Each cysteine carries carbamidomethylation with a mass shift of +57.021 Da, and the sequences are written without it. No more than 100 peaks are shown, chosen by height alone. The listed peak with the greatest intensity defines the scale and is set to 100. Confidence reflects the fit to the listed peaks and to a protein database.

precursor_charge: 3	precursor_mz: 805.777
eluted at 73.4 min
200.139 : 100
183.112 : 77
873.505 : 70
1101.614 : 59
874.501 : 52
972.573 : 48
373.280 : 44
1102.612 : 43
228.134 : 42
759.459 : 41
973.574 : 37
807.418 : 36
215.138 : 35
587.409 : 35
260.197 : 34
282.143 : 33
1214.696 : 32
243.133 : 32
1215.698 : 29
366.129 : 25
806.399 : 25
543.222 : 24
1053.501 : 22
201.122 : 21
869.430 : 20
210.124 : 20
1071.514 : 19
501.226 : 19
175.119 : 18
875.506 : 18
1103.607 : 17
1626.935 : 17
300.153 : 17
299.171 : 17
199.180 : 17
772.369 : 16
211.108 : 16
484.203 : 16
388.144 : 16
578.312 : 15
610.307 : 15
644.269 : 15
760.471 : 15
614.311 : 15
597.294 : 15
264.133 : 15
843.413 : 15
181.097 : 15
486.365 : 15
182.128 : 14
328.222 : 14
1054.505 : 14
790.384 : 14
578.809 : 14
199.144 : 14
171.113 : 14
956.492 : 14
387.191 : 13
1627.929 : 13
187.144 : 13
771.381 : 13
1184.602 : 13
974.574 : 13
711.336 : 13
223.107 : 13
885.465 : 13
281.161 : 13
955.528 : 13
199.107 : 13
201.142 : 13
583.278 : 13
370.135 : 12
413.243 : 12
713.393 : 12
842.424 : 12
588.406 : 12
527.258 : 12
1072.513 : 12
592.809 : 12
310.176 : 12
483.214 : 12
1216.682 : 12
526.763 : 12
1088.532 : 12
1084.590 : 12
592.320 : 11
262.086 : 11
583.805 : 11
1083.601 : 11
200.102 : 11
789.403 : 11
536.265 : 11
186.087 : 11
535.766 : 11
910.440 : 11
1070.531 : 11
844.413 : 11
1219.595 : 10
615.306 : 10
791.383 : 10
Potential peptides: {"QVANM[Oxidation]TKPTTIIEVNGDTIIIK": "very high"}
Modifications: oxidation on M5
Formula: C105H183N27O35S
Calculated mass: 2414.3091 Da
Share of listed intensity explained: 62%
Bonds covered: 13 of 21
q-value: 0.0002
Peak annotations:
200.139,a2
873.505,y8
1101.614,y10
874.501,y8 M+1
972.573,y9
373.280,y3
1102.612,y10 M+1
228.134,b2
759.459,y7
973.574,y9 M+1
215.138,int. TI
587.409,y5
260.197,y2
282.143,b3-NH3
1214.696,y11
243.133,int. IE
1215.698,y11 M+1
543.222,b5-NH3
210.124,b2-H2O
1071.514,b10-NH3
875.506,y8 M+2
1103.607,y10 M+2
1626.935,y15
300.153,int. PTT
299.171,b3
772.369,b7-NH3
211.108,b2-NH3
388.144,int. NGDT
644.269,b6-NH3
597.294,b6-CH4SO
181.097,int. PT-H2O
486.365,y4
328.222,int. TII
171.113,int. VA
1627.929,y15 M+1
187.144,y3^2
771.381,b7-H2O
1184.602,b11-NH3
974.574,y9 M+2
281.161,b3-H2O
199.107,int. PT
201.142,a2 M+1
1072.513,b10-NH3 M+1
592.809,b11-NH3^2
1088.532,b10
1084.590,y10-NH3
262.086,int. NM[Oxidation]
1083.601,y10-H2O
536.265,b10-NH3^2
186.087,int. AN
535.766,b10-H2O^2
1070.531,b10-H2O

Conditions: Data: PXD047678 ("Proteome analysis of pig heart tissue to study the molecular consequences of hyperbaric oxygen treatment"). Species sampled: Sus scrofa domesticus. Experimental condition: material: heart tissue (left ventricle); treatment: control (normobaric ventilation); extract: Triton X-100 insoluble pellet (myofilaments). Digestion: trypsin. Spectra were recorded on Q Exactive using HCD fragmentation.